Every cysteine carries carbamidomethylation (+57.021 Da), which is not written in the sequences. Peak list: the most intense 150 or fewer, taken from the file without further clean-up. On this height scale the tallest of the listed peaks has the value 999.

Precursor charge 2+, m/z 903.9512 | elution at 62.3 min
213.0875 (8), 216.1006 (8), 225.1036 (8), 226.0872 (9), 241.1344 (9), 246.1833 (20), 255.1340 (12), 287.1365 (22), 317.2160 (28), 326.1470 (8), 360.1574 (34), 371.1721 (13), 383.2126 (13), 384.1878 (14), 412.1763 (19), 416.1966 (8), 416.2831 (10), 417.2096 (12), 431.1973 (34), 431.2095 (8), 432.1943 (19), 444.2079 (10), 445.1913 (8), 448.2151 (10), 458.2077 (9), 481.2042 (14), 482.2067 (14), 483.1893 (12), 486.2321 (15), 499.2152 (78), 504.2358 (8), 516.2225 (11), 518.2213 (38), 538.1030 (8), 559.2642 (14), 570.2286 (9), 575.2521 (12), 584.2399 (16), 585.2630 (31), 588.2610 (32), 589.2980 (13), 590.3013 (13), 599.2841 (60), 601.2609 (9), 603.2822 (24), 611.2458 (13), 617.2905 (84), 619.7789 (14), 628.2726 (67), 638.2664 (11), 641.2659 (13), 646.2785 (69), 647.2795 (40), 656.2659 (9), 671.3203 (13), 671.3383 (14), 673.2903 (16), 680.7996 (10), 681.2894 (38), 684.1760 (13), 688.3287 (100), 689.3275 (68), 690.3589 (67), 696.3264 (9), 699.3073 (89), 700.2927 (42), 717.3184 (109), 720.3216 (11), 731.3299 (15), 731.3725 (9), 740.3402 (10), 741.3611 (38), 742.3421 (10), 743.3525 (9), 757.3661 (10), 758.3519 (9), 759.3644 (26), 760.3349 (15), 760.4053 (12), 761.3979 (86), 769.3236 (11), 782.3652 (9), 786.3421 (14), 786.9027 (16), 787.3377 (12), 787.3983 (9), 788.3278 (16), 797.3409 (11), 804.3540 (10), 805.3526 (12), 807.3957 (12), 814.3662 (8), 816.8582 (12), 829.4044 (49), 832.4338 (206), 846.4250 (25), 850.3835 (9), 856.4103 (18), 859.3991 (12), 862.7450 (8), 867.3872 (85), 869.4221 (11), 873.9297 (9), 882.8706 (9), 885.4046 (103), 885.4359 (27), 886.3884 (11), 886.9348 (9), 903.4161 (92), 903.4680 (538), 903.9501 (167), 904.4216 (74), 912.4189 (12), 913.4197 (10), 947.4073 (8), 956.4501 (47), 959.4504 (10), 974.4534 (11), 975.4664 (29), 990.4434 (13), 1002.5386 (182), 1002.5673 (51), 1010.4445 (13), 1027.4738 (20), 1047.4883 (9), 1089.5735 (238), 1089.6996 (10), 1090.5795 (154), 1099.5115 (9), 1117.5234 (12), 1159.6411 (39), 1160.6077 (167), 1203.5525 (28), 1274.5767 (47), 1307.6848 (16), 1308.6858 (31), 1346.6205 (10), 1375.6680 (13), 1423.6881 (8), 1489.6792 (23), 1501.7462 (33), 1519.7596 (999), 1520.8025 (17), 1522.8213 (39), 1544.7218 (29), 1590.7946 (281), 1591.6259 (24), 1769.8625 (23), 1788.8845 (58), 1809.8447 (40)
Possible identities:
  NTAPDFASVAAACNVAVK at M+1, good, 90%
PTMs: only the fixed ones
Monoisotopic mass: 1804.8778 Da
Matched intensity: 57%
Fragment ions:
213.0875	internal-PD
216.1006	b2
246.1833	y2
287.1365	b3
317.2160	y3
360.1574	internal-PDF
384.1878	b4
416.2831	y4
481.2042	b5-18
499.2152	b5
518.2213	internal-PDFAS
617.2905	internal-PDFASV
628.2726	b6-18
646.2785	b6
647.2795	b6 iso1
689.3275	a7
690.3589	y6
699.3073	b7-18
700.2927	b7-17
717.3184	b7
761.3979	y7
786.3421	b8-18
786.9027	y16-18^2+
787.3983	y16-18^2+ iso1
804.3540	b8
805.3526	b8 iso1
832.4338	y8
846.4250	y17^2+
885.4046	b9-18
886.3884	b9-17
956.4501	b10-18
974.4534	b10
1002.5386	y10
1027.4738	b11-18
1089.5735	y11
1090.5795	y11 iso1
1099.5115	b12-17
1160.6077	y12
1307.6848	y13
1308.6858	y13 iso1
1489.6792	b15
1501.7462	y15-18
1519.7596	y15
1590.7946	y16

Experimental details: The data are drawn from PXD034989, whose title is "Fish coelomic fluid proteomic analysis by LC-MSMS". Digestion of the proteins employed trypsin. Instrument: timsTOF Pro.